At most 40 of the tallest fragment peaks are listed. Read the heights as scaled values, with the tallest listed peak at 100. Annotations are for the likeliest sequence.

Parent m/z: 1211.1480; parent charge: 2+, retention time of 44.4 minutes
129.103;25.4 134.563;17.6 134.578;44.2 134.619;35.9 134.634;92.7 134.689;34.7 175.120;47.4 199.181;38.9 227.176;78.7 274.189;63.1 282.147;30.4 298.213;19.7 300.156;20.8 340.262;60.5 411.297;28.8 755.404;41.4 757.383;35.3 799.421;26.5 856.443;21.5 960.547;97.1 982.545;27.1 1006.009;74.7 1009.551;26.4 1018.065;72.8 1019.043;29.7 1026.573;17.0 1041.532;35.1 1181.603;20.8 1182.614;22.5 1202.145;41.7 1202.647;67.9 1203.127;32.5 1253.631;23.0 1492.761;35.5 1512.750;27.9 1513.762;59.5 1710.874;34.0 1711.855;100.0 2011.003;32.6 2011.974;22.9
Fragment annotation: 175.12 y1, 274.19 y2, 282.15 internal PSP, 298.21 internal LLA, 300.16 internal AEV, 411.30 internal LLAL, 755.40 y7, 799.42 b8, 960.55 y18++, 982.55 y9, 1009.55 b10, 1018.07 y19++, 1202.15 p-H2O++, 1202.65 p-NH3++, 1492.76 b15-H2O
Likeliest peptide: ASLDDLLALPLMGEARPSPAEVR, 90%
Backbone bonds with an ion: 8 of 22; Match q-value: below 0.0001; Protein: Malate synthase G (glcB, Q72E78); Residues: 574-596; Protein's organism: Nitratidesulfovibrio vulgaris; Precursor neutral mass: 2420.281 Da; Stretches of unproven order: A1-D4, L6-A8, L9-P10, L11-E14, A15-R16, P17-E21

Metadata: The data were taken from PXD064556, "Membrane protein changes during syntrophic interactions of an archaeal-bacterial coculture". The study covers Nitratidesulfovibrio vulgaris str. Hildenborough and Methanococcus maripaludis S2. Recorded for this sample: material: whole cells; medium: CCMA medium, anaerobic, 37 °C; time: stationary phase. The protease here was trypsin. Measured on Orbitrap Exploris 480 (HCD).